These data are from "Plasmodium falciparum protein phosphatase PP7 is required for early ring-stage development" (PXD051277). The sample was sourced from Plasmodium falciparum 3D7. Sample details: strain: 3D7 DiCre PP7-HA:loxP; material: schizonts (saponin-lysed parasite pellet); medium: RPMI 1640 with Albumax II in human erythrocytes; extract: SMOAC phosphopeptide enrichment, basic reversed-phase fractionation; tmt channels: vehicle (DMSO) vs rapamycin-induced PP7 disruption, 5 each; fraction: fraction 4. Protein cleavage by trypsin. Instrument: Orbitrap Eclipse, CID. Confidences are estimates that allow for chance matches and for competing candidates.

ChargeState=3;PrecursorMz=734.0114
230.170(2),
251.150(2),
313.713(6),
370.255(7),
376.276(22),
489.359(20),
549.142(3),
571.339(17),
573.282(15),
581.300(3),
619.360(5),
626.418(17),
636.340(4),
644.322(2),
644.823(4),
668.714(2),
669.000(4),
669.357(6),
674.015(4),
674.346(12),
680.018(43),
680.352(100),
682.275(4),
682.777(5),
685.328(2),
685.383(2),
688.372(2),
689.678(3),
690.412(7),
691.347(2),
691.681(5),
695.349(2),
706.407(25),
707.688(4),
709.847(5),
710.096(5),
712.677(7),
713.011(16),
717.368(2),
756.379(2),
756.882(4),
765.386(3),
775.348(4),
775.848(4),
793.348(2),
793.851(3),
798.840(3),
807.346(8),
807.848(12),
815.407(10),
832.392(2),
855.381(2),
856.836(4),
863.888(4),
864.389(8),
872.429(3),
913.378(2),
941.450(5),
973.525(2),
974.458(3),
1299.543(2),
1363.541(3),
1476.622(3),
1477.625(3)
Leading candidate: (tmt)-NNDEIGS(ph)C(cam)M(ox)DIHIK(tmt) (prob. 99%)
Modifications: a TMT 6/10/11-plex tag on the N-terminus, phosphorylation on S7, carbamidomethylation on C8, oxidation on M9 and a TMT 6/10/11-plex tag on K14
Formula: C82[13C]8H149N22[15N]2O33PS2
Calculated monoisotopic mass: 2199.0107 Da
Mass error: +0.8 ppm
Bonds covered: 8 of 13
Peak labels:
- 376.276: y1
- 489.359: y2
- 626.418: y3
- 713.011: precursor-CH4SO+++ isotope
- 573.282: b3
- 807.848: b12-H3PO4++ isotope
- 815.407: b5
- 807.346: b12-H3PO4++
- 864.389: b13-H3PO4++ isotope
- 712.677: precursor-CH4SO+++
- 370.255: y4++
- 313.713: y3++
- 941.450: b7-H3PO4
- 863.888: b13-H3PO4++
- 581.300: y7++
- 1477.625: b11-H3PO4 isotope
- 765.386: y11-H3PO4++
- 1363.541: b10-H3PO4
- 1476.622: b11-H3PO4
- 872.429: b6
- 644.322: y9-H3PO4++
- 230.170: cleaved tag